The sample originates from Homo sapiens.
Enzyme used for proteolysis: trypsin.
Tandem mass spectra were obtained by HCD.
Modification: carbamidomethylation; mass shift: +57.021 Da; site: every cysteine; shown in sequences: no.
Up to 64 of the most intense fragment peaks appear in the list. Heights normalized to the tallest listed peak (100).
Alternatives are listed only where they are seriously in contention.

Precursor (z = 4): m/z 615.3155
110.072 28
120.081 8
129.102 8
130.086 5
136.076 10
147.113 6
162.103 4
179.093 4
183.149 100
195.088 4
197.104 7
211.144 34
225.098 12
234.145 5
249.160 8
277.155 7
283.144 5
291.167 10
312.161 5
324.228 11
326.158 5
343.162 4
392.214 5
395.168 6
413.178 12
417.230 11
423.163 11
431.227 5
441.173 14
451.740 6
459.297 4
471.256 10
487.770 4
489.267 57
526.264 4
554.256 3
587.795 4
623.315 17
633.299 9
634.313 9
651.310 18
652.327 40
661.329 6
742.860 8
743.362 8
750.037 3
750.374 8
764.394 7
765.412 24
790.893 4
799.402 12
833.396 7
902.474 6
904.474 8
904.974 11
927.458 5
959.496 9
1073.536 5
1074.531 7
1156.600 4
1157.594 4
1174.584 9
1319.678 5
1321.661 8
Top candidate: PISESHPILYFTNGHLYPTGSK (confidence 0.99)
Molecular formula: C114H168N28O33
Theoretical neutral mass: 2457.2329 Da
Mass error: +0.0 ppm
Intensity explained: 85%
Bonds covered: 16 of 21
Species: Homo sapiens
Order not fixed by the main ion series: P1-I2, S3-H6, P7-I8
Annotation:
110.072 28 H immonium
120.081 8 F immonium
129.102 8 y1-18
130.086 5 y1-17
136.076 10 Y immonium
147.113 6 y1
162.103 4 ?
179.093 4 ?
183.149 100 a2
195.088 4 internal GH
197.104 7 internal SH-28
211.144 34 b2
225.098 12 internal SH
234.145 5 y2
249.160 8 internal LY-28
277.155 7 internal LY
283.144 5 ?
291.167 10 y3
312.161 5 ?
324.228 11 internal PIL
326.158 5 b6^2
343.162 4 internal PTGS
392.214 5 y4
395.168 6 ?
413.178 12 ?
417.230 11 ?
423.163 11 ?
431.227 5 b8^2
441.173 14 internal SESH
451.740 6 y8^2
459.297 4 ?
471.256 10 y5-18
487.770 4 b9^2
489.267 57 y5
526.264 4 ?
554.256 3 ?
587.795 4 y11^2
623.315 17 a6
633.299 9 b6-18
634.313 9 y6-18
651.310 18 b6
652.327 40 y6
661.329 6 y12^2
742.860 8 y13^2
743.362 8 y13^2 13C
750.037 3 y20^3
750.374 8 b13^2
764.394 7 ?
765.412 24 y7
790.893 4 y14-17^2
799.402 12 y14^2
833.396 7 ?
902.474 6 y8
904.474 8 y16^2
904.974 11 y16^2 13C
927.458 5 ?
959.496 9 y9
1073.536 5 y10
1074.531 7 ?
1156.600 4 ?
1157.594 4 ?
1174.584 9 y11
1319.678 5 ?
1321.661 8 y12